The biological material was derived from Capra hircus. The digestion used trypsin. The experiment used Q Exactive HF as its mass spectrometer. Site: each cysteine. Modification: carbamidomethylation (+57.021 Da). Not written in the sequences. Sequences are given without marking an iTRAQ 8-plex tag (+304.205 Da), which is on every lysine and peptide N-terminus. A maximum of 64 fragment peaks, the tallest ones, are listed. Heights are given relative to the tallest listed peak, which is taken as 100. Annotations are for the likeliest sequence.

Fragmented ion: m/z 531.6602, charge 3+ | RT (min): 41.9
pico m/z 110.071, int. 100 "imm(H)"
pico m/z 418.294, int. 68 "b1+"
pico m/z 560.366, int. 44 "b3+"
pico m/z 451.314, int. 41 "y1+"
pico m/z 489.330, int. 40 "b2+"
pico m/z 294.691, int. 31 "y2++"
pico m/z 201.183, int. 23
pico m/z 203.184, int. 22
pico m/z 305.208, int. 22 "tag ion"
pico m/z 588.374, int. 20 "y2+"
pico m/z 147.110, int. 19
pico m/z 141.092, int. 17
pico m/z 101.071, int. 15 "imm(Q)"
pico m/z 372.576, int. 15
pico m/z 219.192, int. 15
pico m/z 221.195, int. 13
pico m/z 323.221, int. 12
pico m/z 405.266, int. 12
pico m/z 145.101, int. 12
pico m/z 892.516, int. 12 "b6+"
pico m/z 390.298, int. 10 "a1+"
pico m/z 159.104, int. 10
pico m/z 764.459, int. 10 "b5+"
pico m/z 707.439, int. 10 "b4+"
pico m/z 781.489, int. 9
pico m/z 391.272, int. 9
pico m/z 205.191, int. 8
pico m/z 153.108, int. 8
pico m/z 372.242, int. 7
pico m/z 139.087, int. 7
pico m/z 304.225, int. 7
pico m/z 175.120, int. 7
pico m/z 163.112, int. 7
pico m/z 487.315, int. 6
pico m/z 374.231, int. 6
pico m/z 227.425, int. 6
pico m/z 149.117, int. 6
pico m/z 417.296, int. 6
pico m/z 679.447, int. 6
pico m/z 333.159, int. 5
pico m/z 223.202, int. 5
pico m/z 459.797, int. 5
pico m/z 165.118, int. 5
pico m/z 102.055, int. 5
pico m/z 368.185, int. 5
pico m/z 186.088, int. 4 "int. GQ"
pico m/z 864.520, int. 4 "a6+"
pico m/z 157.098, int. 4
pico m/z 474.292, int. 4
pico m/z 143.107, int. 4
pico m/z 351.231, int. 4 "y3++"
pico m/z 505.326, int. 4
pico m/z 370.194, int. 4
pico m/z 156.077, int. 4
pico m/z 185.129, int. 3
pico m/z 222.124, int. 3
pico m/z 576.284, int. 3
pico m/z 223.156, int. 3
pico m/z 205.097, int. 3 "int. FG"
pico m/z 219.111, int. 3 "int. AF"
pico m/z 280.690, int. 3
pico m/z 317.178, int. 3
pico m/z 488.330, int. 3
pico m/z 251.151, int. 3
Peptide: LAAFGQLHK
Confidence: 0.99
Modified residues: only the fixed ones | Molecular formula: C60[13C]14H121N19[15N]2O17 | Error: -4.5 ppm | Share of listed intensity explained: 55% | Bond coverage: 8 of 8 | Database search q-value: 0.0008 | Precursor neutral mass: 1591.959 Da